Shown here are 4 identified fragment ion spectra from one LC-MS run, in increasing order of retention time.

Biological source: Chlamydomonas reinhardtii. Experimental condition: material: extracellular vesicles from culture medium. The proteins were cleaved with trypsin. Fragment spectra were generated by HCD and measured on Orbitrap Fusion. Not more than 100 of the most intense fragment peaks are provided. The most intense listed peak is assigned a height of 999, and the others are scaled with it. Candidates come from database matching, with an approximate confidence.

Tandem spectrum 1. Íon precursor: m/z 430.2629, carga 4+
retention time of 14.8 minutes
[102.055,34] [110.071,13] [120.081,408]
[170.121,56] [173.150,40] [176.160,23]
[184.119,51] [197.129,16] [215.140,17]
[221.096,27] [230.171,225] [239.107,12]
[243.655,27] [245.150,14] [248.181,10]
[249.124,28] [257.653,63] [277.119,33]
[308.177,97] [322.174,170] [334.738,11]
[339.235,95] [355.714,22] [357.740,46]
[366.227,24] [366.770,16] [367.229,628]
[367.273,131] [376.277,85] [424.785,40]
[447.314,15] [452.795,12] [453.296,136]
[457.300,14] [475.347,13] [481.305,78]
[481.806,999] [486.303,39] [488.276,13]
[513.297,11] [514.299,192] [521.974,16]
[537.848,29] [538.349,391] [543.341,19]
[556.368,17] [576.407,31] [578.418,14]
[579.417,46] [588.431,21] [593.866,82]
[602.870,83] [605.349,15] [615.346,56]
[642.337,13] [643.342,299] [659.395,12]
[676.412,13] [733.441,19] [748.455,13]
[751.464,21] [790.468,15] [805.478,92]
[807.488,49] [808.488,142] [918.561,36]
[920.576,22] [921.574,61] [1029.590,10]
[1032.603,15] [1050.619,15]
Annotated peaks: y1 = 376.28, y2++ = 367.27, y3++ = 424.79, y4++ = 453.30, y5++ = 481.81, y6++ = 538.35, y7++ = 602.87, b1 = 367.23, b1++ = 184.12, b2 = 514.30, b2++ = 257.65, b3 = 643.34, b3++ = 322.17, y7-H2O++ = 593.87, a1 = 339.24, a2 = 486.30, a3 = 615.35, int(FE-CO) = 249.12, int(FE) = 277.12, imm E = 102.06, imm H = 110.07, imm F = 120.08, intact tag = 230.17
Suggested sequence: (tmt)-HFEIGGDK(tmt)K(tmt)
Conf.: near certain
Bonds covered: 8 of 8; Neutral mass: 1717.022 Da; Residues the ladder does not order: none

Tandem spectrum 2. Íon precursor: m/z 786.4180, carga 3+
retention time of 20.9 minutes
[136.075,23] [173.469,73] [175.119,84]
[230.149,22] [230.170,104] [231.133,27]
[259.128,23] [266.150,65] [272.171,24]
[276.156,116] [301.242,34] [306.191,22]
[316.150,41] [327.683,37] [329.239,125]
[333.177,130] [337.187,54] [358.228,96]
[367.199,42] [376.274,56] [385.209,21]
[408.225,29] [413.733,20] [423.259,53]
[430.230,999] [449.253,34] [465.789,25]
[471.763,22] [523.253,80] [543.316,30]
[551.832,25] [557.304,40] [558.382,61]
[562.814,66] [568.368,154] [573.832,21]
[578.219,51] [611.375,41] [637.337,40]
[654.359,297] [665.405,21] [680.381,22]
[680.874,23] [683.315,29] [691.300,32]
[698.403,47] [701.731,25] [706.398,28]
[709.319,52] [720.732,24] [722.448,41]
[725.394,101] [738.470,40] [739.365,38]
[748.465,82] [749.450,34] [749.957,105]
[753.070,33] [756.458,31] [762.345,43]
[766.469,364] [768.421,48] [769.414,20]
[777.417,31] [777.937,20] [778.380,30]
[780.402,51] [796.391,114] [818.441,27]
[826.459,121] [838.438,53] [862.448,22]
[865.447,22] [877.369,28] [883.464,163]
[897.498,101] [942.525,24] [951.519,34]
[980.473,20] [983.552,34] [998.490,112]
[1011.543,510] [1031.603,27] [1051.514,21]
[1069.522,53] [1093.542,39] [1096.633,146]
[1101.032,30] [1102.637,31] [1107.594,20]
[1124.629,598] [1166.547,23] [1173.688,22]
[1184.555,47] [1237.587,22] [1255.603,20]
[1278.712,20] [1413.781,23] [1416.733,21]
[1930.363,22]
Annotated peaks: y1 = 175.12, y5 = 557.30, y6 = 654.36, y6++ = 327.68, y7 = 725.39, y9 = 883.46, y10 = 998.49, y11 = 1069.52, y12 = 1184.56, y13 = 1255.60, y17++ = 796.39, b1 = 358.23, b3 = 568.37, b5 = 766.47, b8 = 1031.60, b9 = 1102.64, b10 = 1173.69, y6-NH3 = 637.34, y9-H2O = 865.45, y10-H2O = 980.47, y11-H2O = 1051.51, y12-H2O = 1166.55, y13-H2O = 1237.59, b5-H2O = 748.47, b5-NH3 = 749.45, a5 = 738.47, precursor-H2O+++ = 780.40, int(PPA) = 266.15, int(PPAA) = 337.19, int(TPPA) = 367.20, int(PPAAA) = 408.23, int(PPAAAD) = 523.25, intact tag = 230.17
Suggested sequence: (tmt)-QPLPTPPAAADADGTAPPAVDR
Conf.: near certain
Bonds covered: 13 of 21; Neutral mass: 2356.232 Da; Residues the ladder does not order: P2-L3, P4-T5, P6-A8, G14-T15, P18-D21

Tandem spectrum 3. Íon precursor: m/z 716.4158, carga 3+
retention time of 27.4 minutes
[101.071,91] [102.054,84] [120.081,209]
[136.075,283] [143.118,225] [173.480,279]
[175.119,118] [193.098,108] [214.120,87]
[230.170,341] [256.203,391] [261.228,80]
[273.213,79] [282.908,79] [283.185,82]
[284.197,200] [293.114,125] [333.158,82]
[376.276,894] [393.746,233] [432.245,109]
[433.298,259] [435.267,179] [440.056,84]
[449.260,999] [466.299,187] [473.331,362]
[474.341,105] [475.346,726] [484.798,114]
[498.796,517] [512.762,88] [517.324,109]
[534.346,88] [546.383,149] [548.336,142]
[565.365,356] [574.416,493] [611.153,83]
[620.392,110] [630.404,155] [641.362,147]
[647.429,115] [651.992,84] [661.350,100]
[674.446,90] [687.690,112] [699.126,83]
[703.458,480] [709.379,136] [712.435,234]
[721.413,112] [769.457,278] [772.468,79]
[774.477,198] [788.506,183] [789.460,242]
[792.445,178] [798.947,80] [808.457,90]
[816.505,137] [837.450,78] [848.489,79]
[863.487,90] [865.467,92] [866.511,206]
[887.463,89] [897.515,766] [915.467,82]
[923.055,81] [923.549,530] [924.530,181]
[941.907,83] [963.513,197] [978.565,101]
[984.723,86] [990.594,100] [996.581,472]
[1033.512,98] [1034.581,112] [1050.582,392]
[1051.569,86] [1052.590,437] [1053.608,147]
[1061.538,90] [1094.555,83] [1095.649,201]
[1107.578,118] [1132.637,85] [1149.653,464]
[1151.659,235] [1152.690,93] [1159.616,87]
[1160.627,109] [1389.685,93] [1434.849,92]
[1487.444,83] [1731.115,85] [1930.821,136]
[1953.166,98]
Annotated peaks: y1 = 376.28, y2 = 475.35, y3 = 574.42, y4 = 703.46, y5 = 866.51, y6 = 923.55, y7 = 1052.59, y8 = 1151.66, b2 = 466.30, b3 = 565.37, b3++ = 283.19, b4 = 712.44, b5 = 769.46, b6 = 897.52, b6++ = 449.26, b7 = 996.58, b7++ = 498.80, b8 = 1095.65, b8++ = 548.34, b10++ = 641.36, y7-H2O = 1034.58, b7-H2O = 978.57, int(YE) = 293.11, int(FGQ) = 333.16, imm Q = 101.07, imm E = 102.05, imm F = 120.08, imm Y = 136.08, intact tag = 230.17
Suggested sequence: (tmt)-HVVFGQVVEGYEVVK(tmt)
Conf.: near certain
Bonds covered: 13 of 14; Neutral mass: 2146.226 Da; Residues the ladder does not order: H1-V2

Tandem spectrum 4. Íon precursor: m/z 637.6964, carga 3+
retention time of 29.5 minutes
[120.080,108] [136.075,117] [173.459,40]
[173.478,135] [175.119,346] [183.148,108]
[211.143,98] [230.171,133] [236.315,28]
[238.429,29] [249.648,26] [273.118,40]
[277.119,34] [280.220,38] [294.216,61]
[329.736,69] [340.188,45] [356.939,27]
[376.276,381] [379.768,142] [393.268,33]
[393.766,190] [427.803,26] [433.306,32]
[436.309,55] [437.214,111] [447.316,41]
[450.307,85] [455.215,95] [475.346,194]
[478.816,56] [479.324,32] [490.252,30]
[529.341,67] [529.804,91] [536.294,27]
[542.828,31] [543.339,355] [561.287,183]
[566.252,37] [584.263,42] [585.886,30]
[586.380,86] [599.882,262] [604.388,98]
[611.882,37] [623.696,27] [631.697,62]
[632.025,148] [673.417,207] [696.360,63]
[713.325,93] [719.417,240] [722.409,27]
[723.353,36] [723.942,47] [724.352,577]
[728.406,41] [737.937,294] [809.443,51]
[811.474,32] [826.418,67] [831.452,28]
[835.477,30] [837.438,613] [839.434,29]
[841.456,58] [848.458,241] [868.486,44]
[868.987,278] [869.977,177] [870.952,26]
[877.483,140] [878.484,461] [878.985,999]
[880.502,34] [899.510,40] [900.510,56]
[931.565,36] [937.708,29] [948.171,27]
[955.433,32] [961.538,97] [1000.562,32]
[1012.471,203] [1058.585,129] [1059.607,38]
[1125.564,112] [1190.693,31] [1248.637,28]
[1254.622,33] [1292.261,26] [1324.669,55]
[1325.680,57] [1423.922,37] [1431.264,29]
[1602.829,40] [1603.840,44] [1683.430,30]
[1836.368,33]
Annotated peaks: y1 = 175.12, y3 = 437.21, y4 = 566.25, y5 = 713.33, y6 = 826.42, y8 = 1012.47, y9 = 1125.56, b1++ = 294.22, b2++ = 329.74, b3++ = 393.77, b4++ = 450.31, b5++ = 478.82, b6++ = 543.34, b7++ = 599.88, b8++ = 673.42, b9++ = 737.94, b10++ = 811.47, b11++ = 868.99, y2-NH3 = 273.12, precursor-H2O+++ = 631.70, precursor-NH3+++ = 632.03, imm F = 120.08, intact tag = 230.17
Suggested sequence: (tmt)-K(tmt)AQLGEIFEFDR
Conf.: near certain
Bonds covered: 11 of 11; Neutral mass: 1910.067 Da; Residues the ladder does not order: none